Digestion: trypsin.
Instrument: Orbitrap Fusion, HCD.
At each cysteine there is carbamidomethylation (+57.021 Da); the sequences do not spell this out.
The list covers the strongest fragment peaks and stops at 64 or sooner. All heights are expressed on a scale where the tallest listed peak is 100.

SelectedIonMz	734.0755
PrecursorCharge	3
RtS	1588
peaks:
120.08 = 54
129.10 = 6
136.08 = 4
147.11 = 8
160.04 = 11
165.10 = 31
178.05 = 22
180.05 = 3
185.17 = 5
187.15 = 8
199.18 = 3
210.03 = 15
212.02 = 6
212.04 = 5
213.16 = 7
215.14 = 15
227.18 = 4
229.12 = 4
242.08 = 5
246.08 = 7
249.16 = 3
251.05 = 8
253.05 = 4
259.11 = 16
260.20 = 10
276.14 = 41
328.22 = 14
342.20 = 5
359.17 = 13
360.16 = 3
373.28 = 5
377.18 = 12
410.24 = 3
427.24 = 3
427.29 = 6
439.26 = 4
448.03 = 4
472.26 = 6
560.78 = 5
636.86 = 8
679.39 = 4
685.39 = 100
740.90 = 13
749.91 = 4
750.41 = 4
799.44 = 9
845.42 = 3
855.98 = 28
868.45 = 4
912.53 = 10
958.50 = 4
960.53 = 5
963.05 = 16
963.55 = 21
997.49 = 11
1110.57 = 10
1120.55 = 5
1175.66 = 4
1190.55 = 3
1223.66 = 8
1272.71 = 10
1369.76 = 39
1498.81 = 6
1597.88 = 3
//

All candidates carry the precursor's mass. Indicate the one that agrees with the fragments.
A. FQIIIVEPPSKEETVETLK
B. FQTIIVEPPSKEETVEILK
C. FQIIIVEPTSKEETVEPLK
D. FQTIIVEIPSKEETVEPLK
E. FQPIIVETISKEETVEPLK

Which one? B, FQTIIVEPPSKEETVEILK.

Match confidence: 99%
Fragment assignments: y_12++ at 685.39; immonium F at 120.08; b_2+ at 276.14; y_12+ at 1369.76; y_15++ at 855.98; y_17++ 13C at 963.55; b_2-NH3+ at 259.11; y_17++ at 963.05; internal TI at 215.14; internal TII at 328.22; b_3-H2O+ at 359.17; b_3+ at 377.18; y_16++ at 912.53; y_2+ at 260.20; y_11+ at 1272.71; y_14++ at 799.44; y_3++ at 187.15; y_1+ at 147.11; y_11++ at 636.86; internal IV at 213.16; internal TIIV at 427.29; y_1-H2O+ at 129.10; b_4-H2O+ at 472.26; internal IVE at 342.20; y_8+ at 960.53; internal IV-CO at 185.17; y_3+ at 373.28; internal II at 227.18; internal VE at 229.12; internal IVEP at 439.26; y_10+ at 1175.66; internal PPSK at 410.24; b_3-NH3+ at 360.16; internal II-CO at 199.18; y_14+ at 1597.88